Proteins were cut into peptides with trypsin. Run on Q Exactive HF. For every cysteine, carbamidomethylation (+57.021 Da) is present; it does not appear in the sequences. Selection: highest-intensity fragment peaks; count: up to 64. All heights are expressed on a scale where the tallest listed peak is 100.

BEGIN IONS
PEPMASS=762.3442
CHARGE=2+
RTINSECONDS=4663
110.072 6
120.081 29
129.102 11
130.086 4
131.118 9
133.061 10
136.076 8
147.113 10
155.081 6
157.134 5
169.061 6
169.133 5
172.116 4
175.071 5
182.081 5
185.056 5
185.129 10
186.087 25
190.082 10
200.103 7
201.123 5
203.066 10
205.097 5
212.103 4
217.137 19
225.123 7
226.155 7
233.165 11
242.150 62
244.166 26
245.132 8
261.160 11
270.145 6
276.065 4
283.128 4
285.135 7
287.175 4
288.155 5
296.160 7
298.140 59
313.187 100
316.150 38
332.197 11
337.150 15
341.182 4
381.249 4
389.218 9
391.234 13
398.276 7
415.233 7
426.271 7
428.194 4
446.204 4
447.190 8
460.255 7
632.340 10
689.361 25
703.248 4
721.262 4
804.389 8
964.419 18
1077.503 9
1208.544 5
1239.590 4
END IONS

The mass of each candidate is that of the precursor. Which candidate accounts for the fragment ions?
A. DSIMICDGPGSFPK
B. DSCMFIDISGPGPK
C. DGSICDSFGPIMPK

Answer A: DSIMICDGPGSFPK.

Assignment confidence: very strong, 99%
Annotated peaks: 120.081 imm F; 129.102 y1-H2O; 130.086 y1-NH3; 147.113 y1; 175.071 a2; 185.056 b2-H2O; 203.066 b2; 212.103 GPG internal; 226.155 y2-H2O; 244.166 y2; 288.155 a3; 298.140 b3-H2O; 316.150 b3; 391.234 y3; 447.190 b4; 460.255 y4-H2O; 632.340 y6; 689.361 y7; 804.389 y8; 964.419 y9; 1077.503 y10; 1208.544 y11